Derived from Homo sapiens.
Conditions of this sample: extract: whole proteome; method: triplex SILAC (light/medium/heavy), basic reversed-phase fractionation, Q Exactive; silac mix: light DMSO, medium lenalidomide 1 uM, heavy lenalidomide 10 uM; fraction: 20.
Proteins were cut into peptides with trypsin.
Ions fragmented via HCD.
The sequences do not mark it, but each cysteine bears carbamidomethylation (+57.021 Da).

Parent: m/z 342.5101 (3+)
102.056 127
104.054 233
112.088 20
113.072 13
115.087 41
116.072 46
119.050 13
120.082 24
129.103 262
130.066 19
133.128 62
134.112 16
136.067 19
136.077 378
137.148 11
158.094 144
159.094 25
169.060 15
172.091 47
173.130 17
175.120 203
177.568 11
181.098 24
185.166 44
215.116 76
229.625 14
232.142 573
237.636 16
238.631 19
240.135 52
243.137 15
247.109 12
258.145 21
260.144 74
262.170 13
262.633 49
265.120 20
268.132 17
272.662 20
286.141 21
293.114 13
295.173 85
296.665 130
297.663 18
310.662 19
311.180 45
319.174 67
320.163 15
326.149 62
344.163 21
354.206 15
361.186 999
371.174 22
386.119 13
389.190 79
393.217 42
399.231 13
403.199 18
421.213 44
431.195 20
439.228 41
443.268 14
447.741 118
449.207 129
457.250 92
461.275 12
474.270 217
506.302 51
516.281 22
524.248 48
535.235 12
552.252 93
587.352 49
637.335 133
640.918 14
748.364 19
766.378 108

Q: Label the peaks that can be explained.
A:
m/z 175.120: y1 +R
m/z 232.142: y2 +G
m/z 361.186: y3 +E
m/z 181.098: y3 2+
m/z 474.270: y4 +L
m/z 237.636: y4 2+
m/z 637.335: y5 +Y
m/z 319.174: y5 2+
m/z 766.378: y6 +E
m/z 447.741: y7 2+ +K
m/z 260.144: b2 +MK
m/z 389.190: b3 +E
m/z 552.252: b4 +Y
m/z 158.094: y1-NH3
m/z 215.116: y2-NH3
m/z 172.091: y3-H2O 2+
m/z 748.364: y6-H2O
m/z 439.228: y7-NH3 2+
m/z 371.174: b3-H2O
m/z 240.135: int KE-H2O
m/z 243.137: int LE
m/z 258.145: int KE
m/z 265.120: int EY-CO
m/z 293.114: int EY
m/z 403.199: int KEY-H2O
m/z 421.213: int KEY
m/z 102.056: Imm-E
m/z 104.054: Imm-M
m/z 112.088: Imm-R-NH3
m/z 136.077: Imm-Y

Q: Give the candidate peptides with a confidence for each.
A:
1) MKEYLEGR (almost certain)